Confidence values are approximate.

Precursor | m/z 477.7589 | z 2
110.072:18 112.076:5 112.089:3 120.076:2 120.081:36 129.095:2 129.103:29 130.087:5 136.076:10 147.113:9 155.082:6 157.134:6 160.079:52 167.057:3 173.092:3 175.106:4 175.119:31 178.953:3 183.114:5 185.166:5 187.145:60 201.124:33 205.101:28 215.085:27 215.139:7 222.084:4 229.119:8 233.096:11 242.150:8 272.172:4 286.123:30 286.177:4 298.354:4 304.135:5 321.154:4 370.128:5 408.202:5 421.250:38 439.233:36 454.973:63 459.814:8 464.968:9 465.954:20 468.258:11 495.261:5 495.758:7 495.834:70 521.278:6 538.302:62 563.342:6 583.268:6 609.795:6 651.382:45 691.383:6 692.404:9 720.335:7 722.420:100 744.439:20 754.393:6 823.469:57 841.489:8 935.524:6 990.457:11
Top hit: MTALVTYR - 0.99
Mods: none
Theoretical neutral mass: 953.5004 Da
Precursor mass error: +2.9 ppm
Protein match: Protein zyg-11 homolog A (ZYG11A, Q6WRX3)
Protein positions: 662-669
Order taken from the database: T6-Y7
Fragment matches: {"y1": 175.119, "y3": 439.233, "y4": 538.302, "y5": 651.382, "y6": 722.420, "y7": 823.469, "b2": 233.096, "b3": 304.135, "y2-NH3": 321.154, "y4-NH3": 521.278, "b2-H2O": 215.085, "b3-H2O": 286.123, "a2": 205.101, "internal-TA-H2O": 155.082, "internal-TA": 173.092, "internal-VT-H2O": 183.114, "internal-VT": 201.124, "internal-TAL": 286.177, "immonium Y": 136.076}

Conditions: Sample origin: Homo sapiens. Protease for the digest: trypsin. Fragmentation was carried out by HCD.